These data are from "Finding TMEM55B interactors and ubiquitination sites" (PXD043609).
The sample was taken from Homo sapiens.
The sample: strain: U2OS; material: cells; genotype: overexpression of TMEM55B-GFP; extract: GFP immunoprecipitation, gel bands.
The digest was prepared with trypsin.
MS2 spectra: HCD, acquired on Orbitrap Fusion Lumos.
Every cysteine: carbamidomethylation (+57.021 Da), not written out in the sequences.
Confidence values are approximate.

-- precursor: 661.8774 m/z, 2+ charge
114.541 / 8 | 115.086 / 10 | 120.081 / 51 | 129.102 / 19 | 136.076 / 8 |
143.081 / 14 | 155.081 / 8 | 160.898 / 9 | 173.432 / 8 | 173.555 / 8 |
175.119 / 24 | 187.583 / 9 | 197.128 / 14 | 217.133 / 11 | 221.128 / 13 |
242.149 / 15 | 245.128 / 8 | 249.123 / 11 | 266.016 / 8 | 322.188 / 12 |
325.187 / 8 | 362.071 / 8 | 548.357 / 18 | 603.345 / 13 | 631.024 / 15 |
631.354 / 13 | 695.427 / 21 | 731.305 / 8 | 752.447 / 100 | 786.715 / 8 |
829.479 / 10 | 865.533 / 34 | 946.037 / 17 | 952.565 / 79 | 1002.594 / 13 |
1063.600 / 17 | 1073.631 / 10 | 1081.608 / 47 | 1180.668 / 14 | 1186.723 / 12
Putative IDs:
  AAVESLGFILFR	0.99
PTMs: none
Monoisotopic mass: 1321.7394 Da
Cleavages seen: 9 of 11
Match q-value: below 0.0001
Protein's organism: Homo sapiens
Precursor neutral mass: 1321.740 Da
Order taken from the database: none
What each peak is: 115.09 a2 | 120.08 F immonium | 143.08 b2 | 175.12 y1 | 242.15 b3 | 322.19 y2 | 548.36 y4 | 695.43 y5 | 752.45 y6 | 865.53 y7 | 952.57 y8 | 1063.60 y9-H2O | 1081.61 y9 | 1180.67 y10